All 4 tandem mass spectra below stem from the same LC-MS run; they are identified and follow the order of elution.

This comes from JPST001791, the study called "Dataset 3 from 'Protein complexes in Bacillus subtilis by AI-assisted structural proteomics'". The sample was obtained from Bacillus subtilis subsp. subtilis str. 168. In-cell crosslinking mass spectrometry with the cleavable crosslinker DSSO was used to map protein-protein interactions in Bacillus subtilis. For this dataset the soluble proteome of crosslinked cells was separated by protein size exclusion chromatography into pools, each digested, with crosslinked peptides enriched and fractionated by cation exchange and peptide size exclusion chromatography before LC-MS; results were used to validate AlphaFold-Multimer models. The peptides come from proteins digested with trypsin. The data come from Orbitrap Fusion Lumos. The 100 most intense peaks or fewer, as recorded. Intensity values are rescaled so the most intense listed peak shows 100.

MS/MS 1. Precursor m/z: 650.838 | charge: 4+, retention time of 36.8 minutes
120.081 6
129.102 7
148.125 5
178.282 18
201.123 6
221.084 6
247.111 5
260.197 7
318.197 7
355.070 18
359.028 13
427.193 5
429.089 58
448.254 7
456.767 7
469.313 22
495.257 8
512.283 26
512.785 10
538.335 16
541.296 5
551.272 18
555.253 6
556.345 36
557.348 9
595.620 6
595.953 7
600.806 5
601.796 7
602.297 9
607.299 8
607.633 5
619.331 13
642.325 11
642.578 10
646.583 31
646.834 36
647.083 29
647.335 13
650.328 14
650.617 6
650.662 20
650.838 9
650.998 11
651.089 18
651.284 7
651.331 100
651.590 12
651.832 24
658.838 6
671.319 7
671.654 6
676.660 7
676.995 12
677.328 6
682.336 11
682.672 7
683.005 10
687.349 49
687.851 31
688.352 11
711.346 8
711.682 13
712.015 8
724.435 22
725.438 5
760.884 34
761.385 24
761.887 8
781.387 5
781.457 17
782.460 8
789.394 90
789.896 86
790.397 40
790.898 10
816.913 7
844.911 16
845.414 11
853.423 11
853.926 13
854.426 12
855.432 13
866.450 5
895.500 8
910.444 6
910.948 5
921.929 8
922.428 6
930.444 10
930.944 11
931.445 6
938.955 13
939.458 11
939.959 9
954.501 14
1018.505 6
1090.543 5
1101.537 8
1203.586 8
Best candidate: KQLVSPAGNQGFGLNAEEENKEIK
Probability correct: 0.99
Not ruled out: -
Order not shown by the fragments: K1-V4, P6-A7, N15-A16, E17-E22, I23-K24
Peak identities:
- 789.394: y14 2+
- 789.896: y14 2+ iso1
- 687.349: y12 2+
- 790.397: y14 2+ iso2
- 646.834: precursor-NH3 4+ iso1
- 556.345: b5
- 760.884: y13 2+
- 646.583: precursor-NH3 4+
- 687.851: y12 2+ iso1
- 647.083: precursor-NH3 4+ iso2
- 512.283: b10 2+
- 761.385: y13 2+ iso1
- 469.313: b4
- 724.435: b7
- 651.089: precursor 4+ iso1
- 781.457: b8
- 538.335: b5-H2O
- 844.911: y15-NH3 2+
- 647.335: precursor-NH3 4+ iso3
- 853.926: y15 2+ iso1
- 711.682: y20 3+ iso1
- 938.955: y17 2+
- 854.426: y15 2+ iso2
- 930.944: y17-NH3 2+ iso1
- 939.458: y17 2+ iso1
- 845.414: y15-NH3 2+ iso1
- 853.423: y15 2+
- 688.352: y12 2+ iso2
- 682.336: y19 3+
- 683.005: y19 3+ iso2
- 790.898: y14 2+ iso3
- 512.785: b10 2+ iso1
- 930.444: y17-NH3 2+
- 557.348: b5 iso1
- 602.297: y10 2+
- 939.959: y17 2+ iso2
- 650.838: precursor 4+
- 712.015: y20 3+ iso2
- 895.500: b9
- 607.299: y16 3+
- 711.346: y20 3+
- 761.887: y13 2+ iso2
- 782.460: b8 iso1
- 1203.586: y10
- 682.672: y19 3+ iso1
- 448.254: b9 2+
- 260.197: y2
- 129.102: y1-H2O
- 318.197: b6-H2O 2+
- 658.838: y11 2+
- 1018.505: y8
- 910.444: y16 2+
- 931.445: y17-NH3 2+ iso2
- 120.081: b2-H2O 2+
- 910.948: y16 2+ iso1
- 725.438: b7 iso1
- 607.633: y16 3+ iso1

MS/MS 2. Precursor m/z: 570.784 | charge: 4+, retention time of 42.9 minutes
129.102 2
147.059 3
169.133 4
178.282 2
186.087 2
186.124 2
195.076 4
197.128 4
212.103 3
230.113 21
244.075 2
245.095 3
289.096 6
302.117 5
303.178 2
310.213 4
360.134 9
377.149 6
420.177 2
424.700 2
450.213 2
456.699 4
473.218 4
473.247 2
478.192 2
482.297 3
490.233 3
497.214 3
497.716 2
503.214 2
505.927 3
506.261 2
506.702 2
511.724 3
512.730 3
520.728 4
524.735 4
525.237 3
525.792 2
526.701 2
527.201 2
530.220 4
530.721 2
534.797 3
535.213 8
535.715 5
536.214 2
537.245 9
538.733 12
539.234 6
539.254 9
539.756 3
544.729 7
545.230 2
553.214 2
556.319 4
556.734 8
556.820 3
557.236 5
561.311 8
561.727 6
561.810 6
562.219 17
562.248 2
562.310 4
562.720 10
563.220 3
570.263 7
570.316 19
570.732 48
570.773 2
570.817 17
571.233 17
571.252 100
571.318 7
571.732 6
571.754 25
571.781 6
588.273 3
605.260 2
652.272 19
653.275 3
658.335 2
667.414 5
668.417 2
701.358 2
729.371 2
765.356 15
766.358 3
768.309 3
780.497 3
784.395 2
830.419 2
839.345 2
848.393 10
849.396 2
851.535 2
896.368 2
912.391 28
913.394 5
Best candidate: C[+71.0371]NALGKPVITATQM[+15.9949]LDSM[+15.9949]QR
Probability correct: 0.90
Not ruled out: -
Peak identities:
- 912.391: y7
- 652.272: y5
- 765.356: y6
- 848.393: y7-CH4SO
- 537.245: y4
- 360.134: b3
- 561.311: b11-H2O 2+
- 377.149: int. TQM[+15.9949]
- 561.810: b11-H2O 2+ iso1
- 289.096: b2
- 913.394: y7 iso1
- 456.699: y7 2+
- 520.728: y8 2+
- 310.213: int. PVI
- 473.218: b4
- 562.310: b11-H2O 2+ iso2
- 653.275: y5 iso1
- 588.273: y5-CH4SO
- 482.297: int. PVITA
- 534.797: b10 2+
- 766.358: y6 iso1
- 147.059: a1
- 511.724: y8-H2O 2+
- 490.233: int. TQM[+15.9949]L
- 562.248: y9-H2O 2+
- 701.358: y6-CH4SO
- 473.247: y4-CH4SO
- 525.792: b10-H2O 2+
- 849.396: y7-CH4SO iso1
- 424.700: y7-CH4SO 2+
- 450.213: y3
- 658.335: b6
- 303.178: y2

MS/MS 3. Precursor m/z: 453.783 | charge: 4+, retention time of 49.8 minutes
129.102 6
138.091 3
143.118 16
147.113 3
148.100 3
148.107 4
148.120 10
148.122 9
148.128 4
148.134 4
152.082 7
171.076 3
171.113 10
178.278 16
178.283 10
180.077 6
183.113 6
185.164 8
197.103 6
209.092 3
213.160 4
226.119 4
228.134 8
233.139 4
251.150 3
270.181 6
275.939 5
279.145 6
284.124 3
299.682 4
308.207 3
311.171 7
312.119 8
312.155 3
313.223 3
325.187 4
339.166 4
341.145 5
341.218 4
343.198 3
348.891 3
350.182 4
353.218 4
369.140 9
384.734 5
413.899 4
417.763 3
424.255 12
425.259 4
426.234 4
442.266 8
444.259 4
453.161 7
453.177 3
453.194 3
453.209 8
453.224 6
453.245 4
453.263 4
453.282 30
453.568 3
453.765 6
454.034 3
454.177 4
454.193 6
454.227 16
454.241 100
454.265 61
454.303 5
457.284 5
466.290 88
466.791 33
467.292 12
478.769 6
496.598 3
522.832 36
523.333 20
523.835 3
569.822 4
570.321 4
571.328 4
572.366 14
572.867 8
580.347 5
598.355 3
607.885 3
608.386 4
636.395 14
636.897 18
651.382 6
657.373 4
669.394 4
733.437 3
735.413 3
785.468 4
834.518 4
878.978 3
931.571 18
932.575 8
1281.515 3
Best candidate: VAVATVGAVLPGNFKIKK
Probability correct: 0.99
Not ruled out: -
Order not shown by the fragments: V1-A2, G12-K17
Peak identities:
- 466.290: y8 2+
- 522.832: y9 2+
- 466.791: y8 2+ iso1
- 523.333: y9 2+ iso1
- 636.897: y12 2+ iso1
- 931.571: y8
- 143.118: a2
- 572.366: y10 2+
- 636.395: y12 2+
- 467.292: y8 2+ iso2
- 424.255: b5-H2O
- 171.113: b2
- 228.134: int. VGA
- 932.575: y8 iso1
- 185.164: int. VL-CO
- 442.266: b5
- 572.867: y10 2+ iso1
- 129.102: y1-H2O
- 270.181: b3
- 651.382: b8-H2O
- 580.347: b7-H2O
- 425.259: b5-H2O iso1
- 834.518: y7
- 213.160: int. VL
- 341.218: b4
- 669.394: b8
- 657.373: int. PGNFKI
- 608.386: y11 2+ iso1
- 147.113: y1
- 417.763: y7 2+
- 598.355: b7
- 607.885: y11 2+
- 523.835: y9 2+ iso2
- 343.198: int. AVAT
- 313.223: a4
- 348.891: y9 3+

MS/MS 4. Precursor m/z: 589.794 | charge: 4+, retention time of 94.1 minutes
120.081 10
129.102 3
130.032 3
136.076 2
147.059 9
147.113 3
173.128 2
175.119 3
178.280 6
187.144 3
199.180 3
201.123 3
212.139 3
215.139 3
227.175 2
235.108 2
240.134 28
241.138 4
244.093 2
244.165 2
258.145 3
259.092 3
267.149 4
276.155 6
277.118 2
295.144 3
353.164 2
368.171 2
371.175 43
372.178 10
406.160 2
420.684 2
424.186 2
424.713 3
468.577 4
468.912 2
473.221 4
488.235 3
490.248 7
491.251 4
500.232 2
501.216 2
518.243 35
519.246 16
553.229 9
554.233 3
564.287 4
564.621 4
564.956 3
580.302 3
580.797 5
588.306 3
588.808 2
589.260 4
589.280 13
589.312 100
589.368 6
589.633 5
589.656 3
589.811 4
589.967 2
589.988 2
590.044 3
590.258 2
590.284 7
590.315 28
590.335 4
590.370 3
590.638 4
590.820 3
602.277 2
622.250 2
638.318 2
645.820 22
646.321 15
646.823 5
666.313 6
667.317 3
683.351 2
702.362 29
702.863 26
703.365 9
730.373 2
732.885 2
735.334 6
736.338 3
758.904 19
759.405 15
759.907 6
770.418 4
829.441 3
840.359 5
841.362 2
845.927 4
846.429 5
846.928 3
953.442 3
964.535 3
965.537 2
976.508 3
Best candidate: FFEEIC[+71.0371]LLDQAFVKNPDEK
Probability correct: 0.90
Not ruled out: -
Peak identities:
- 702.362: y12 2+
- 702.863: y12 2+ iso1
- 645.820: y11 2+
- 758.904: y13 2+
- 519.246: int. FEEI
- 759.405: y13 2+ iso1
- 646.321: y11 2+ iso1
- 372.178: int. EEI
- 120.081: Imm-F
- 703.365: y12 2+ iso2
- 553.229: b4
- 666.313: b5
- 759.907: y13 2+ iso2
- 276.155: y2
- 840.359: b6
- 846.429: y14 2+ iso1
- 646.823: y11 2+ iso2
- 564.621: y14 3+ iso1
- 564.287: y14 3+
- 468.577: y12 3+
- 845.927: y14 2+
- 267.149: a2
- 554.233: b4 iso1
- 846.928: y14 2+ iso2
- 564.956: y14 3+ iso2
- 829.441: y7
- 129.102: y1-H2O
- 488.235: y4
- 258.145: y2-H2O
- 953.442: b7
- 147.113: y1
- 976.508: y8
- 295.144: b2
- 667.317: b5 iso1
- 424.186: b3
- 841.362: b6 iso1
- 730.373: y6
- 406.160: int. FEE
- 602.277: y5
- 638.318: a5
- 468.912: y12 3+ iso1